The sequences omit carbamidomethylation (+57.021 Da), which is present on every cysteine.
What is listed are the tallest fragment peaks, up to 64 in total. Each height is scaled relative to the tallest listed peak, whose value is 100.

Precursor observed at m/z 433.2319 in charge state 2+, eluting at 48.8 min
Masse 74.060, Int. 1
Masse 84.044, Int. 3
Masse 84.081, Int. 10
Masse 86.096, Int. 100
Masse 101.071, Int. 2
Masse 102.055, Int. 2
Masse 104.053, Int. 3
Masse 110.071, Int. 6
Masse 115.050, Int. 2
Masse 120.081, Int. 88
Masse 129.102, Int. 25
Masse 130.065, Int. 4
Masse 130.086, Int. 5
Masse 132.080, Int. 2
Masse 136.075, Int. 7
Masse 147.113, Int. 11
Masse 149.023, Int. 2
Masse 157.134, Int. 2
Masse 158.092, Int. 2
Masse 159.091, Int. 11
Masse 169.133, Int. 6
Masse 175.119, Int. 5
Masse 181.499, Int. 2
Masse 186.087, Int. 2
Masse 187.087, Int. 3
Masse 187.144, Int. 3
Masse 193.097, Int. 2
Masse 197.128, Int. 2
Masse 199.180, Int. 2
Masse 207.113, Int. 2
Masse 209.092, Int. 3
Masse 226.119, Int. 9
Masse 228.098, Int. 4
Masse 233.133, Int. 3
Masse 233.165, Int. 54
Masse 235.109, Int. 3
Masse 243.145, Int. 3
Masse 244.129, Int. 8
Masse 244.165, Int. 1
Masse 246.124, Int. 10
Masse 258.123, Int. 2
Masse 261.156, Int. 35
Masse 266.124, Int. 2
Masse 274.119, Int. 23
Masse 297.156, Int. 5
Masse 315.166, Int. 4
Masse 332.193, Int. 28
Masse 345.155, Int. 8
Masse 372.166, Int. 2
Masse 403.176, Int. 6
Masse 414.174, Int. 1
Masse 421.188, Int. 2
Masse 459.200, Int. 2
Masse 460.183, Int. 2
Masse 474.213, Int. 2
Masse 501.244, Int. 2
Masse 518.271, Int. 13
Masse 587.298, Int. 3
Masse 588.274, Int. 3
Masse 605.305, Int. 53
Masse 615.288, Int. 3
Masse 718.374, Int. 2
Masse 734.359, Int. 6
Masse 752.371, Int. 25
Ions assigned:
86.096 imm L/I
120.081 imm F
233.165 a2
605.305 b5
261.156 b2
332.193 y3
129.102 y1-H2O
752.371 y6
274.119 internal SW
518.271 y4
159.091 imm W
147.113 y1
246.124 internal SW-CO
84.081 imm K-NH3
345.155 internal SWA
244.129 y2-NH3
734.359 y6-H2O
403.176 internal FSW-H2O
130.086 y1-NH3
315.166 y3-NH3
243.145 b2-H2O
588.274 y5-NH3
587.298 b5-H2O
235.109 internal FS
258.123 internal WA
459.200 internal SWAN
207.113 internal FS-CO
421.188 internal FSW
186.087 internal AN
501.244 y4-NH3
158.092 internal AN-CO
372.166 internal WAN
Potential peptides:
1) LFSWANK | 0.99
PTMs: none; Calculated mass: 864.4494 Da; Bonds covered: 6 of 6; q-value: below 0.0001; Protein: ATPase, AAA family protein (TGME49_234420, A0A125YNK2); Observed mass: 864.449 Da; Residues the ladder does not order: none

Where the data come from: Organism: Toxoplasma gondii ME49. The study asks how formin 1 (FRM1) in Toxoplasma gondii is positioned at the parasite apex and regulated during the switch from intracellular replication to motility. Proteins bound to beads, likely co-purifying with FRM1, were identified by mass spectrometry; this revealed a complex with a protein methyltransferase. Experimental condition: strain: ME49; extract: in-gel tryptic digest. Proteolytic enzyme: trypsin. Run on Orbitrap Eclipse.